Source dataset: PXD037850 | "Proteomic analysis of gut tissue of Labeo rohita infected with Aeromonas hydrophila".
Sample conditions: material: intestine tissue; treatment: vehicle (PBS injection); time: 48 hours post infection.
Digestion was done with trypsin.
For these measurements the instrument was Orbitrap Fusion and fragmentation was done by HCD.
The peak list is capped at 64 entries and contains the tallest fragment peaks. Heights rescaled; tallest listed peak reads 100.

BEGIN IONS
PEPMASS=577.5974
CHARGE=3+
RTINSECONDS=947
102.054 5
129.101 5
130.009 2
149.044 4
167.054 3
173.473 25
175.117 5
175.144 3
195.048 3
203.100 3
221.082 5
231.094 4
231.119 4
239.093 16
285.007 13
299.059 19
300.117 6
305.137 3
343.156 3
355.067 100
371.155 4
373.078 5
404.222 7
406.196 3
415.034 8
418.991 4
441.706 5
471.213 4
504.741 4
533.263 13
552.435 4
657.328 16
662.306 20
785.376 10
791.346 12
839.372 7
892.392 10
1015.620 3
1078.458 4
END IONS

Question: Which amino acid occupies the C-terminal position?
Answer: Arginine, written R.

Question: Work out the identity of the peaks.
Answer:
175.117 y1 +R
404.222 y3 +QT
533.263 y4 +E
662.306 y5 +E
791.346 y6 +E
892.392 y7 +T
1078.458 y9 +GE
839.372 b7
102.054 E immonium

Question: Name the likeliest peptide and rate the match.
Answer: KHNLC[+57.0215]GETEEEQTR
Confidence in the match: near certain

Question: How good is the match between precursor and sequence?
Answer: Calc. m/z 577.5969, error +0.8 ppm.

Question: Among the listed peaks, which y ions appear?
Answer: y1, y3, y4, y5, y6, y7 and y9.

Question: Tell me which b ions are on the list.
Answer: b7.

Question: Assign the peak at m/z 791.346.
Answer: The peak at m/z 791.346 belongs to y6, i.e. the last 6 residues (EEEQTR), charge 1+.